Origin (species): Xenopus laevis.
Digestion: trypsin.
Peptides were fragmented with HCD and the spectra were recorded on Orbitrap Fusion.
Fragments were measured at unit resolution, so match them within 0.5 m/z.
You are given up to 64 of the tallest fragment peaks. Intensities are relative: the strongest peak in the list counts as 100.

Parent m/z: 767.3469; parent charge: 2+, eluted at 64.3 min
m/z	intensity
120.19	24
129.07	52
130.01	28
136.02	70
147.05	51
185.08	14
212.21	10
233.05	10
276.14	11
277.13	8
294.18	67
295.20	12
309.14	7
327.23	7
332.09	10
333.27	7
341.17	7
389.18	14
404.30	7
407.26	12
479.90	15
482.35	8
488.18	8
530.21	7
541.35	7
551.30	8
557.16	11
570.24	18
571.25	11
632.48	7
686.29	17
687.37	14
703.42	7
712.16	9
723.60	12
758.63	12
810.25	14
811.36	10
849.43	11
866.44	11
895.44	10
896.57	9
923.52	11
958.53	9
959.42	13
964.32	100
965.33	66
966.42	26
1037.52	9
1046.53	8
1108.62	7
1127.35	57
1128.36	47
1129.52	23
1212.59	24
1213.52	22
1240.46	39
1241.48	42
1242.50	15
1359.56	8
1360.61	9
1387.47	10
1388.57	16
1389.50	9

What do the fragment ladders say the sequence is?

Precursor record: m/z 767.3469 | charge 2+ | neutral mass 1532.679 Da.

y ions, from the C-terminus, starting at water plus a proton (19.018):
y1 147.05: +128.03 = K/Q
y2 294.18: +147.13 = F
y3 407.26: +113.08 = L/I
y4 570.24: +162.98 = Y
Gap between the last y ion and the whole peptide (MH+): 963.45 = a gap that this step does not resolve

b series, read from the N-terminus, beginning at a proton (1.007):
b ion 327.23: +326.22 = a mass that would fit Y + Y
b ion 557.16: +229.93 = a gap (could be D + D, or E + T, or M + V, in either order)
b ion 686.29: +129.13 = E
b ion 849.43: +163.14 = Y
b ion 964.32: +114.89 = D
b ion 1127.35: +163.03 = Y
b ion 1240.46: +113.11 = L/I
b ion 1387.47: +147.01 = F
From the final b ion to the full peptide (MH+, water subtracted): 128.21 = K/Q

The steps fix [326.22][229.93]EYDYLF(K/Q), where a mass stands for residues that they leave open. Each L may be isoleucine.

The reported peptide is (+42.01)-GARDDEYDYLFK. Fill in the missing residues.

(+42.01)-GAR accounts for the 326.22 gap (calc. 326.170).
DD accounts for the 229.93 gap (calc. 230.054).
Calculated mass 1532.678 Da; observed 1532.679 Da.

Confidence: 99%
Peaks accounted for:
964.32 b8
136.02 Y immonium
294.18 y2
965.33 b8 iso1
1127.35 b9
129.07 y1-18
147.05 y1
1128.36 b9 iso1
1240.46 b10
120.19 F immonium
570.24 y4
686.29 b6
389.18 y3-18
959.42 y7-18
758.63 precursor-18^2+
407.26 y3
557.16 b5
276.14 y2-18
849.43 b7
1387.47 b11
1359.56 a11
327.23 b3
309.14 b3-18